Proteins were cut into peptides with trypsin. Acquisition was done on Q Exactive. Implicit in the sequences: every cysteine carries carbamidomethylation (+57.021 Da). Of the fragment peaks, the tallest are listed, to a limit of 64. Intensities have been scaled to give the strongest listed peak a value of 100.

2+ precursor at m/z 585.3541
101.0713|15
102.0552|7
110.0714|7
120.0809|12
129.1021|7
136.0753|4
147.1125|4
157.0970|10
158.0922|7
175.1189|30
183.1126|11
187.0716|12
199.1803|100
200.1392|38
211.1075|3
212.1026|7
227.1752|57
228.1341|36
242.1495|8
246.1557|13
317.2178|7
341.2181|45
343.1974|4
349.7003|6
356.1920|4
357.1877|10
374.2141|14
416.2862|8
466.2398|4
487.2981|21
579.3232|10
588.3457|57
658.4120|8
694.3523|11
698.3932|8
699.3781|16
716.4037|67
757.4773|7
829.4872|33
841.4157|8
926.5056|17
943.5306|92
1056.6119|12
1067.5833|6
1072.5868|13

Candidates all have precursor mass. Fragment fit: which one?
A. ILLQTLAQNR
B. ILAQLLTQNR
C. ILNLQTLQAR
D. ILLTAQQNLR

ILNLQTLQAR, option C. Matched b and y ions stand at 4 for A, 4 for B, 11 for C and 4 for D.

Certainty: 0.99
Peak identities:
* 175.1189 = y(1) +R
* 246.1557 = y(2) +A
* 374.2141 = y(3) +Q
* 487.2981 = y(4) +L
* 588.3457 = y(5) +T
* 716.4037 = y(6) +Q
* 829.4872 = y(7) +L
* 943.5306 = y(8) +N
* 1056.6119 = y(9) +L
* 227.1752 = b(2) +IL
* 341.2181 = b(3) +N
* 158.0922 = y(1)-NH3
* 357.1877 = y(3)-NH3
* 698.3932 = y(6)-H2O
* 699.3781 = y(6)-NH3
* 349.7003 = y(6)-H2O++
* 926.5056 = y(8)-NH3
* 199.1803 = a(2)
* 200.1392 = internal LN-CO
* 228.1341 = internal LN
* 242.1495 = internal LQ
* 343.1974 = internal LQT
* 356.1920 = internal NLQ
* 101.0713 = imm(Q)